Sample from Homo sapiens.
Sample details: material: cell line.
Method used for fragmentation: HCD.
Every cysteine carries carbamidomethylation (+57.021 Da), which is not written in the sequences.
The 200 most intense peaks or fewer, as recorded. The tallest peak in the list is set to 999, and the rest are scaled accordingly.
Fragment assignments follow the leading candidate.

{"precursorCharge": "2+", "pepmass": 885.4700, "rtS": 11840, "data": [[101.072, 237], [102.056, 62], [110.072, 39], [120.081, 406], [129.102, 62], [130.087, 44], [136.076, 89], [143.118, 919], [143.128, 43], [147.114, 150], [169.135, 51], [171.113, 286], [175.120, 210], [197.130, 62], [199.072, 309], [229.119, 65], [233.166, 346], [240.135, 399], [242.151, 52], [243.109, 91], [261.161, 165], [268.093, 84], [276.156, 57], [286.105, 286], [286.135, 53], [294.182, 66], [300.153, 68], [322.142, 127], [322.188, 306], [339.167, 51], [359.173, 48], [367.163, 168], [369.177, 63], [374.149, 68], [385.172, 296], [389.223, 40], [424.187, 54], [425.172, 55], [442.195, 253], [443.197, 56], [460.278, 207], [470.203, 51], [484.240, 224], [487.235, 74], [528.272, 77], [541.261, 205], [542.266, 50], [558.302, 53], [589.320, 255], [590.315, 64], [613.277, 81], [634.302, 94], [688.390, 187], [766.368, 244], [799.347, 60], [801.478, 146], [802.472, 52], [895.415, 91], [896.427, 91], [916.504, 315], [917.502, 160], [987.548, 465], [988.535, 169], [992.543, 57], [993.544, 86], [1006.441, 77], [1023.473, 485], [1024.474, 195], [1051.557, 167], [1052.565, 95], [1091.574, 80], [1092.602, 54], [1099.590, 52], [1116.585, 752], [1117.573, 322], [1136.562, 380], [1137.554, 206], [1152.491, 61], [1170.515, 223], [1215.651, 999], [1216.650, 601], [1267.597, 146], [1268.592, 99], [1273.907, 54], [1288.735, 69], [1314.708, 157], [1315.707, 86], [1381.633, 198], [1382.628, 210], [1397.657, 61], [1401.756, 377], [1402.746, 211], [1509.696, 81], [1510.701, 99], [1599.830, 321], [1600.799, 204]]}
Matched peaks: [(101.072, "imm. Q"), (102.056, "imm. E"), (143.118, "a2"), (171.113, "b2"), (1599.830, "y15")]
Putative peptide: GLIDGVVEADLVEALQE
ID confidence: low
Observed mass: 1768.925 Da